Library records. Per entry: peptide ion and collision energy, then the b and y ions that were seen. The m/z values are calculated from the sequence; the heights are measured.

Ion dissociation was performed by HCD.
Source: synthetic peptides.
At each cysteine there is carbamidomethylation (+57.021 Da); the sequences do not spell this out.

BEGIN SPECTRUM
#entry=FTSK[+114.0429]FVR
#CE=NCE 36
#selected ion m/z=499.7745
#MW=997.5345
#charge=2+
      M/Z abundance annotation
-----------------------------
  851.473       529        y6
  750.426       999        y5
  663.394       190        y4
  426.240        20     y6^2+
  421.256       330        y3
  375.716        40     y5^2+
  332.200        20     y4^2+
  274.187       100        y2
  249.123        80        b2
  175.119       270        y1
END SPECTRUM

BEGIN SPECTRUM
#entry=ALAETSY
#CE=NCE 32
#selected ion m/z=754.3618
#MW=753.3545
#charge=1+
      M/Z abundance annotation
-----------------------------
  573.288        40        b6
  570.241        30        y5
  499.203        30        y4
  486.256       150        b5
  385.208       310        b4
  370.161       210        y3
  269.113       480        y2
  256.166       839        b3
  185.128       999        b2
  182.081       270        y1
END SPECTRUM

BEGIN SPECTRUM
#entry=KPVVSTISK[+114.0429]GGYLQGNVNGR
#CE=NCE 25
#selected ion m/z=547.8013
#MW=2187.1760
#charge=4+
      M/Z abundance annotation
-----------------------------
 1134.565        60       y11
  872.473       140    b16^2+
  815.452        60    b15^2+
  812.488        60        b8
  786.941       110    b14^2+
  744.375       220        y7
  732.371       559    y13^2+
  725.456       290        b7
  722.912       589    b13^2+
  688.855       110    y12^2+
  666.370       559    b12^2+
  616.316       999        y6
  612.372       619        b6
  567.786        60    y11^2+
  559.295       240        y5
  539.275       140    y10^2+
  511.324        50        b5
  510.765        60     y9^2+
  445.252       220        y4
  424.292        90        b4
  372.691        90     y7^2+
  346.183       460        y3
  325.223        60        b3
  280.151        40     y5^2+
  232.140        60        y2
END SPECTRUM